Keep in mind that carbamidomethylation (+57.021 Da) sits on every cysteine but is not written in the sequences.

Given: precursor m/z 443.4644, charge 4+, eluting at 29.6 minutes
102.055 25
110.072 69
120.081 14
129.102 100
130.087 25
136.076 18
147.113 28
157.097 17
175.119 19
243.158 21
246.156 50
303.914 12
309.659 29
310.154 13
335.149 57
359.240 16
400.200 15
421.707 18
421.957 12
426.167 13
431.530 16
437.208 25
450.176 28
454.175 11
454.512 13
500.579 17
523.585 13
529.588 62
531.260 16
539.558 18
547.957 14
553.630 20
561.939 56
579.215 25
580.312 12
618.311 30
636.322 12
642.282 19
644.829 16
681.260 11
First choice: SPSPGRREEDGDELAR (probable, 90%)
Modified residues: none
Precursor error: -0.4 ppm
Matched intensity: 31%
Protein match: Oxygen-dependent coproporphyrinogen-III oxidase, mitochondrial (Cpox, P36552)
Position in protein: 99-114
Species: Mus musculus
Precursor neutral mass: 1769.828 Da
Peaks accounted for: 175.119 [y1], 246.156 [y2], 359.240 [y3], 500.579 [y13 3+], 529.588 [y14 3+], 561.939 [y15 3+], 421.707 [y15 4+], 642.282 [b12 2+], 157.097 [a2], 102.055 [imm. E], 421.957 [y15 4+ isotope]

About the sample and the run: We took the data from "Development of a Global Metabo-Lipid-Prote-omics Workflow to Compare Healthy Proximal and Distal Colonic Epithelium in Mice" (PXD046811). Derived from Mus musculus. Proteins were cut into peptides with trypsin. Instrument and fragmentation method: Q Exactive HF-X, HCD.